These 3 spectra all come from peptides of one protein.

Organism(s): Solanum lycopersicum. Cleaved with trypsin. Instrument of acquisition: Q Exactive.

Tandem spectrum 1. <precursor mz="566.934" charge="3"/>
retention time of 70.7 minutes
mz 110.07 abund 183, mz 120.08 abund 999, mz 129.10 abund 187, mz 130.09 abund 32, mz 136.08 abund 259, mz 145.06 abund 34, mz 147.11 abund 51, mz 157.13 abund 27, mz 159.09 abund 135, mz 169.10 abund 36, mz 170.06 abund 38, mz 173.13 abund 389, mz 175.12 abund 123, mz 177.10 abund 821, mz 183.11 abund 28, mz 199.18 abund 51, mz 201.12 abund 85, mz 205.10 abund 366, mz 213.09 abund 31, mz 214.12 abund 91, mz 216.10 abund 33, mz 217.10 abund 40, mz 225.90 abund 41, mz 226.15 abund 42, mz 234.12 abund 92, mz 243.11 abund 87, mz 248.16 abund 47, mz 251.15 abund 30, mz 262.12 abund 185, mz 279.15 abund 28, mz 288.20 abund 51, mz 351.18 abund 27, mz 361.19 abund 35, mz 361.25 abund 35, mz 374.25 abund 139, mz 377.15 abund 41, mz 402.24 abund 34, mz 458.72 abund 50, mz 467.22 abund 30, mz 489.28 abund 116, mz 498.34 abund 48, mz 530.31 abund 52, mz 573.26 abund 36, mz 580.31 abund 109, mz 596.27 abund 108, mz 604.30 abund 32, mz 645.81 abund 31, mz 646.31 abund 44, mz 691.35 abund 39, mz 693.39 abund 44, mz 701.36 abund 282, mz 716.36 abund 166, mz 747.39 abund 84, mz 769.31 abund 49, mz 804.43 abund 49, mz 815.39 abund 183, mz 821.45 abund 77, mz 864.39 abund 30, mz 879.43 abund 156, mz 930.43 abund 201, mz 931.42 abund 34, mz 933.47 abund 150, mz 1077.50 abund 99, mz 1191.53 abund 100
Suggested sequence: GFGFVNFDNPDDARK
Match confidence: 0.99
Peaks accounted for:
- F immonium, 120.08
- y1-H2O, 129.10
- y1-NH3, 130.09
- y1, 147.11
- a2, 177.10
- b2, 205.10
- int PD, 213.09
- int VN, 214.12
- a3, 234.12
- b3, 262.12
- y6++, 351.18
- int FVN, 361.19
- y3, 374.25
- int NFD, 377.15
- y4, 489.28
- y10++, 596.27
- y5, 604.30
- y11++, 645.81
- y11++ isotope, 646.31
- y6, 701.36
- y7, 815.39
- y8, 930.43
- y9, 1077.50
- y10, 1191.53
Probable second peptide in the scan: SLEHLLQYGEQNIR, 3+, precursor 567.30. Ions: y1 175.12, b2 201.12, y2 288.20, y3 402.24, b4 467.22, y4 530.31, b5 580.31, b6 693.39, b7 821.45, y7 879.43

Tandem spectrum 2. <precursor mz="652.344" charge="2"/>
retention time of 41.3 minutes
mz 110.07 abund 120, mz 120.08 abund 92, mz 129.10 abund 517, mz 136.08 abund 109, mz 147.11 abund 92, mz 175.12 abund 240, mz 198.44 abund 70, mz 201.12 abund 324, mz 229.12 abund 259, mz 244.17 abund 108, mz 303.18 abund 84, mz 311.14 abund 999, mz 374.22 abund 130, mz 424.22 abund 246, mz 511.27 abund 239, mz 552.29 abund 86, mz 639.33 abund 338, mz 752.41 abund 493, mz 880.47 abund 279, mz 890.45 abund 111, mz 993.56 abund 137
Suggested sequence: (pyro)-QAQLQLQHAQR
Match confidence: 0.99
Peaks accounted for:
- H immonium, 110.07
- y1, 175.12
- y2, 303.18
- b3, 311.14
- y3, 374.22
- b4, 424.22
- y4, 511.27
- b5, 552.29
- y5, 639.33
- y6, 752.41
- y7, 880.47
- y8, 993.56

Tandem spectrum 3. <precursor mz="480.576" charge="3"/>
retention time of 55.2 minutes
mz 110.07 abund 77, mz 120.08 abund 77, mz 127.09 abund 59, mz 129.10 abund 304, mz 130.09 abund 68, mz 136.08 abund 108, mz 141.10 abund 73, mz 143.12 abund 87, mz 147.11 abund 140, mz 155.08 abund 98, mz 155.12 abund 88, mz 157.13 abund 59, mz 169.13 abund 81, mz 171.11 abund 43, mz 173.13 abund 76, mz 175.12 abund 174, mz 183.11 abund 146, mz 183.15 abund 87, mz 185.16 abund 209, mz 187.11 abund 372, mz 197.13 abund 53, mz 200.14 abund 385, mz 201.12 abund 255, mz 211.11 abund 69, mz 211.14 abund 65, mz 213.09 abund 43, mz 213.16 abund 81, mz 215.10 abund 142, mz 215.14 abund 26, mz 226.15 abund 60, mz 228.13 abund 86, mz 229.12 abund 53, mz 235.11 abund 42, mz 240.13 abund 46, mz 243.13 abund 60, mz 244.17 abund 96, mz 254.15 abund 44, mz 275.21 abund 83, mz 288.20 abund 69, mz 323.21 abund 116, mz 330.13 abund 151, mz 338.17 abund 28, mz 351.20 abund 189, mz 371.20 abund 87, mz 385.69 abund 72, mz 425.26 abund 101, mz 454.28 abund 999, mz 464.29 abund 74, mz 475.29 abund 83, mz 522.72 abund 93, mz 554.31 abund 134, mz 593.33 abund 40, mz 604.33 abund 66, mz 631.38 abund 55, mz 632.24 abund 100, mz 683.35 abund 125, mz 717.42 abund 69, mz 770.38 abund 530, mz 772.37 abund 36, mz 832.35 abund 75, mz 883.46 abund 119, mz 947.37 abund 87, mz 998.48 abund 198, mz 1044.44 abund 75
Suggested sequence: NLDVDISEEHLR
Match confidence: 0.99
Peaks accounted for:
- H immonium, 110.07
- y1, 175.12
- a2, 200.14
- b2-NH3, 211.11
- b2, 228.13
- y2, 288.20
- int DVD, 330.13
- y6++, 385.69
- y3, 425.26
- y4, 554.31
- y5, 683.35
- y6, 770.38
- y7, 883.46
- y8, 998.48

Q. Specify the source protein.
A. Polyadenylate-binding protein (A0A3Q7JGW9).

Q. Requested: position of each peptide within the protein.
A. NLDVDISEEHLR (197-208), GFGFVNFDNPDDARK (232-246), QAQLQLQHAQR (376-386).

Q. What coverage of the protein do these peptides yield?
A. The sequence coverage is 38 of 961 residues, equal to 4%.